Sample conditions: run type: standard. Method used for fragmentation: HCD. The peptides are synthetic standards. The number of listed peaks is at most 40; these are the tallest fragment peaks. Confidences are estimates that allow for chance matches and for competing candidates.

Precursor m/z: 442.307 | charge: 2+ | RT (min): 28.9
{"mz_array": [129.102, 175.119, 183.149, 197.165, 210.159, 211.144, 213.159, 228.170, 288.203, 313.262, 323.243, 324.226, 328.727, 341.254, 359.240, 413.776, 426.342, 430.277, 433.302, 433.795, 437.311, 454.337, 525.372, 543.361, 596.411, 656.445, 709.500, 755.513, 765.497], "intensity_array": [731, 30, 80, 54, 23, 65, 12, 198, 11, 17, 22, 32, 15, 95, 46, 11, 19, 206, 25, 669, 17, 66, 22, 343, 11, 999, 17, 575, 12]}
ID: KVIIAALR, probability 99%
Modifications: none | Elemental formula: C41H78N12O9 | Theoretical neutral mass: 882.6015 Da | Cleavages seen: 7 of 7 | Precursor neutral mass: 882.599 Da
Peaks accounted for:
m/z 175.119: y(1)
m/z 288.203: y(2)
m/z 359.240: y(3)
m/z 430.277: y(4)
m/z 543.361: y(5)
m/z 656.445: y(6)
m/z 328.727: y(6)++
m/z 755.513: y(7)
m/z 228.170: b(2)
m/z 341.254: b(3)
m/z 454.337: b(4)
m/z 525.372: b(5)
m/z 596.411: b(6)
m/z 709.500: b(7)
m/z 210.159: b(2)-H2O
m/z 211.144: b(2)-NH3
m/z 323.243: b(3)-H2O
m/z 324.226: b(3)-NH3
m/z 437.311: b(4)-NH3
m/z 313.262: a(3)
m/z 426.342: a(4)
m/z 433.302: p-H2O++
m/z 433.795: p-NH3++
m/z 213.159: int VI